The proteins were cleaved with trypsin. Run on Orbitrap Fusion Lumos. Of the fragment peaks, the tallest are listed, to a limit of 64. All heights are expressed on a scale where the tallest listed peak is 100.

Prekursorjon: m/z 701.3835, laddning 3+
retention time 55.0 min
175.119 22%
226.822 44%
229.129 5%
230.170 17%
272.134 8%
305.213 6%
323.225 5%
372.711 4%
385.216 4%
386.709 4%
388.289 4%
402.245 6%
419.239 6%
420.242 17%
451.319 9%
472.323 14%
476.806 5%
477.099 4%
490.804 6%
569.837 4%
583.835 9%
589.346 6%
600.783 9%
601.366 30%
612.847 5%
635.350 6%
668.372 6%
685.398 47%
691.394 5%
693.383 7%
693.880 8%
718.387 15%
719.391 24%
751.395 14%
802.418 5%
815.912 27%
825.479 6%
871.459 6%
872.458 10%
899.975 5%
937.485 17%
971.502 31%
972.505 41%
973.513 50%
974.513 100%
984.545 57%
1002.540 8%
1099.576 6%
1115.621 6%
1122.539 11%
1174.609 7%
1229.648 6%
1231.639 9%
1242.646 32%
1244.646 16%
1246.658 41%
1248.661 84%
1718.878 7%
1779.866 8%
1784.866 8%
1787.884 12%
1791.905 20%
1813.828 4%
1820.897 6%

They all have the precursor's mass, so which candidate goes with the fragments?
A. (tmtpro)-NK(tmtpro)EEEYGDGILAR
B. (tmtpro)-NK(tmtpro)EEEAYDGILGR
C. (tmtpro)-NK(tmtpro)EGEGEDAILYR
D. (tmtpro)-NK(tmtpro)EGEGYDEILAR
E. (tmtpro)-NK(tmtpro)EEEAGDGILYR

(tmtpro)-NK(tmtpro)EGEGYDEILAR, labeled D. Matched b and y ions: 6 for A, 3 for B, 4 for C, 10 for D and 3 for E.

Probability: 0.99
Fragment matches:
mz,ion
601.37,y5
815.91,b9(2+)
175.12,y1
751.40,b8(2+)
472.32,y4
1122.54,y10
872.46,b10(2+)
583.84,b5(2+)
693.88,b7(2+)
490.80,b3(2+)
305.21,tag ion
229.13,y2-NH3